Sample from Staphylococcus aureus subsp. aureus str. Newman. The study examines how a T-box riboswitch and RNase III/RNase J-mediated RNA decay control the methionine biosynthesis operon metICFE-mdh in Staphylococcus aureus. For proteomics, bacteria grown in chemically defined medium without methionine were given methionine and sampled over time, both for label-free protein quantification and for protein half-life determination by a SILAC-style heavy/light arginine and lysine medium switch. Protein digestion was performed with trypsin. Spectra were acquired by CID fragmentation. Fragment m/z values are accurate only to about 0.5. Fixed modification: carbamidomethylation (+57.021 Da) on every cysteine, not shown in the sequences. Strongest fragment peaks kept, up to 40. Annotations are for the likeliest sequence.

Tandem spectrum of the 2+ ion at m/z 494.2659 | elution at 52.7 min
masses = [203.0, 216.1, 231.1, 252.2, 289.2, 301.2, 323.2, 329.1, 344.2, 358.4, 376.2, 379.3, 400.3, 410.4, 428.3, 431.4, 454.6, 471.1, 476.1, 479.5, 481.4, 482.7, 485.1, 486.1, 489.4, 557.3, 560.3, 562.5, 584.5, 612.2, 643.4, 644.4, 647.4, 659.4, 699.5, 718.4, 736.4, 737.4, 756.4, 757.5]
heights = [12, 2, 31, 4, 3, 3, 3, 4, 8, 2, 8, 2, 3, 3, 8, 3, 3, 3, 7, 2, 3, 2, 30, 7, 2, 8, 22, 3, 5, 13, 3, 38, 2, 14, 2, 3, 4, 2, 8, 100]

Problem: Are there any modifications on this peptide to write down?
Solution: Yes, the peptide is modified: a heavy SILAC label on K9.

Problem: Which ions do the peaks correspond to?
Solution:
ion	m/z
y2 +PK[Label:13C(6)15N(2)]	252.2
y3 +A	323.2
y5 +AY	557.3
y6 +S	644.4
y7 +L	757.5
b2 +TE	231.1
b3 +L	344.2
b7	736.4
b6-H2O	647.4
b7-H2O	718.4
a2	203.0
precursor-H2O^2	485.1
b7 M+1	737.4

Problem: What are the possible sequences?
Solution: TELSAYAPK[Label:13C(6)15N(2)]
Assignment confidence: near certain